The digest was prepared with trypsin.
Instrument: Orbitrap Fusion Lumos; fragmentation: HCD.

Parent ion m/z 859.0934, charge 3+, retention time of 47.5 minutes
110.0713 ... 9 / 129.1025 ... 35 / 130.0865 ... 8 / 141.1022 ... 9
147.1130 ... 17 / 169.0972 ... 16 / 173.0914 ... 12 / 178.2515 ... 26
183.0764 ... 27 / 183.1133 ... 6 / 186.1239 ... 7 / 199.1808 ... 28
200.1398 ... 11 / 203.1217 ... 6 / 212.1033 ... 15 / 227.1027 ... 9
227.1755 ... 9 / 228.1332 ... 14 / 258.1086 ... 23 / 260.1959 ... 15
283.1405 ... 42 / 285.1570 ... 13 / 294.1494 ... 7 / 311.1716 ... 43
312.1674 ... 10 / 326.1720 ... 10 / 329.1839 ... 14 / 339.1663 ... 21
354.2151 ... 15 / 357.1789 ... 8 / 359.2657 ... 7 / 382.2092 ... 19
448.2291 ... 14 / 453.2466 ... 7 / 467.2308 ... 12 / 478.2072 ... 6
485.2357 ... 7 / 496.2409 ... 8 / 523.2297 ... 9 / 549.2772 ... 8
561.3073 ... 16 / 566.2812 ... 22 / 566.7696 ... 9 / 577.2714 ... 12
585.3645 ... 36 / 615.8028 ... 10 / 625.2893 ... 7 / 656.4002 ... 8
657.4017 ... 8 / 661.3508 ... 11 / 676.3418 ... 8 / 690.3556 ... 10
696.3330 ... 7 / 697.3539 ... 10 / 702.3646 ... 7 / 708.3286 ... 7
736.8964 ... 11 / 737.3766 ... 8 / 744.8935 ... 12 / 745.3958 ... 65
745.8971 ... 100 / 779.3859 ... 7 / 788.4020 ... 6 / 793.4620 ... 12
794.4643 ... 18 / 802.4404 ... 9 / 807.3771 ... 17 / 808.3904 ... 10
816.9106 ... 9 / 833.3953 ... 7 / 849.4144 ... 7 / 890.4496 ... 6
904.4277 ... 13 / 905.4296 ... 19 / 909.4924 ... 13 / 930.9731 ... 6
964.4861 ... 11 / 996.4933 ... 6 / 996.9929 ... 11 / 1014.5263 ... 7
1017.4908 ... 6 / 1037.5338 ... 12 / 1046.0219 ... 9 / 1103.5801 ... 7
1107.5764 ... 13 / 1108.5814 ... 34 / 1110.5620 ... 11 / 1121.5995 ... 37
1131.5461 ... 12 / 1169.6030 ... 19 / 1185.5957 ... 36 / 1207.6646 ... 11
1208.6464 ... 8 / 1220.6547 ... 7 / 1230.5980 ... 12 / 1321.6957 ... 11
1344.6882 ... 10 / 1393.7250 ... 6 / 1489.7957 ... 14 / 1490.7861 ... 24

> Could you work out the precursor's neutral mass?
First m/z − 1.00728, then × 3: 2574.258 Da.

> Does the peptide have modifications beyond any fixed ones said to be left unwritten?
Yes: oxidation on M23.

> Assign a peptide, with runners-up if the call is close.
1. EAGVQVMVEGPGHVPLNHVETTM[Oxidation]K: very strong, 99%

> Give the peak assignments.
110.0713  imm(H)
129.1025  y1-H2O
130.0865  y1-NH3
147.1130  y1
173.0914  a2
183.0764  b2-H2O
258.1086  b3
294.1494  y2
329.1839  a4
339.1663  b4-H2O
357.1789  b4
467.2308  b5-H2O
485.2357  b5
496.2409  y4
625.2893  y5
702.3646  y12-H2O²⁺
779.3859  y14-H2O²⁺
788.4020  y14²⁺
808.3904  y15-NH3²⁺
816.9106  y15²⁺
849.4144  b17-NH3²⁺
930.9731  y17²⁺
964.4861  y18-CH4SO²⁺
996.4933  y18²⁺
996.9929  y18²⁺ iso1
1046.0219  y19²⁺
1121.5995  y10-CH4SO
1185.5957  y10

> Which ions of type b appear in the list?
b3, b4 and b5.

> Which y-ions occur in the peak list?
y1, y2, y4, y5, y10, y14, y15, y17, y18 and y19.